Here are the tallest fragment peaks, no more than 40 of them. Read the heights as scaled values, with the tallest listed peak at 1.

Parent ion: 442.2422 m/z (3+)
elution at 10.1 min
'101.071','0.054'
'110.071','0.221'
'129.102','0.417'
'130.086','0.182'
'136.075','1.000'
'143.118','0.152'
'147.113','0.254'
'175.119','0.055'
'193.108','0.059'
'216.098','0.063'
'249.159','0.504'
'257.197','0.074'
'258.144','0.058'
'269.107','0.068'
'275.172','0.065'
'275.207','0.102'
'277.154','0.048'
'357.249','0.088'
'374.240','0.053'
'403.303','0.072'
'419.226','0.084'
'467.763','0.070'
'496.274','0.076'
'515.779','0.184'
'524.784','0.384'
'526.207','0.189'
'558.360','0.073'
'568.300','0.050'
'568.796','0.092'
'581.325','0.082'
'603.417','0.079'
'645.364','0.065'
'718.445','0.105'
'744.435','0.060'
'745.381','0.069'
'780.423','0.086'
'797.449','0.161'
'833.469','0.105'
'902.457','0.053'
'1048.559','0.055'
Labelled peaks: 129.102 [y1-H2O] | 130.086 [y1-NH3] | 136.075 [imm. Y] | 147.113 [y1] | 216.098 [int(GGT)] | 249.159 [a2] | 257.197 [y2-H2O] | 275.207 [y2] | 277.154 [b2] | 403.303 [y3] | 467.763 [y8(2+)] | 496.274 [y9(2+)] | 515.779 [y10-H2O(2+)] | 524.784 [y10(2+)] | 581.325 [y11(2+)] | 603.417 [y5] | 718.445 [y6] | 833.469 [y7] | 1048.559 [y10]
Candidate: YLGGTDDTVKKK 99%
Modified residues: none
Monoisotopic mass: 1323.7034 Da
Precursor error: +1.0 ppm
Cleavages seen: 10 of 11
Observed mass: 1323.705 Da
Order not fixed by the main ion series: T8-V9

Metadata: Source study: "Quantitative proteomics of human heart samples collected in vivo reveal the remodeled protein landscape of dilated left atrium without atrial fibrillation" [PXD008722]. The sample was sourced from Homo sapiens. Sample details: material: right atrium biopsy; clinical group: mitral valve regurgitation; fraction: 1. Proteins were digested with trypsin. MS instrument: Q Exactive | fragmentation: HCD.